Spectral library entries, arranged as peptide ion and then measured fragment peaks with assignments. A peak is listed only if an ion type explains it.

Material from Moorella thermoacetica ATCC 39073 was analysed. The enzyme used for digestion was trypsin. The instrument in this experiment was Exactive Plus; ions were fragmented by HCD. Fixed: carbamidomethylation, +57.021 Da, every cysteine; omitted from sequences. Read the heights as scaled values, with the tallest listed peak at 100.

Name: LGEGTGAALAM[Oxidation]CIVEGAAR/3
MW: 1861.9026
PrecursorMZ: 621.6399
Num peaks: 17
133.043 13 immonium C(cam)
143.118 29 a2
171.112 16 b2
175.119 64 y1
185.165 16 int IV-CO
187.071 11 int GE
201.123 18 int VE-CO
213.159 11 int IV
229.118 12 int VE
374.213 48 y4
503.257 55 y5
602.324 100 y6
657.312 14 b8
715.411 29 y7
823.425 11 b10-H2O
841.446 11 b10
875.438 38 y8
Probability correct: 99%

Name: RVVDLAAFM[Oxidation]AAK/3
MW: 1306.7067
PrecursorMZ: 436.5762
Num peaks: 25
120.081 31 b2-NH3++
129.102 15 y1-H2O
130.086 6 y1-NH3
147.113 11 y1
200.139 6 y2-H2O
201.123 4 y2-NH3
218.150 7 y2
219.080 4 int M[Oxidation]A
256.176 3 b2
289.186 12 y3
292.150 4 y5++
355.244 5 b3
366.147 8 int AFM[Oxidation]
372.225 9 y4-CH4SO
453.243 4 b4-NH3
470.271 100 b4
519.291 12 y5-CH4SO
583.287 10 y5
583.355 54 b5
590.329 24 y6-CH4SO
626.401 6 a6
654.321 16 y6
654.398 14 b6
661.367 7 y7-CH4SO
725.359 4 y7
Probability correct: 99%

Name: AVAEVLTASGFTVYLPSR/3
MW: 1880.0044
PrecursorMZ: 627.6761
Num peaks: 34
136.076 28 immonium Y
143.118 39 a2
171.113 30 b2
173.092 7 int TA
173.128 13 int TV-CO
175.119 22 y1
183.149 7 int LP-CO
185.165 5 int VL-CO
197.128 8 int LT-H2O
201.087 19 int AE
201.123 10 int TV
211.144 8 int LP
213.160 4 int VL
215.139 6 int LT
229.118 4 int EV
242.150 15 b3
300.155 17 int VAE
341.192 4 y3-H2O
342.175 17 y3-NH3
359.203 48 y3
371.193 17 b4
470.259 8 b5
472.288 33 y4
635.350 100 y5
666.379 5 b7-H2O
734.419 29 y6
737.418 5 b8-H2O
835.465 26 y7
982.540 4 y8
1039.555 8 y9
1108.575 5 y10-H2O
1126.588 8 y10
1197.623 6 y11
1298.684 5 y12
Probability correct: 99%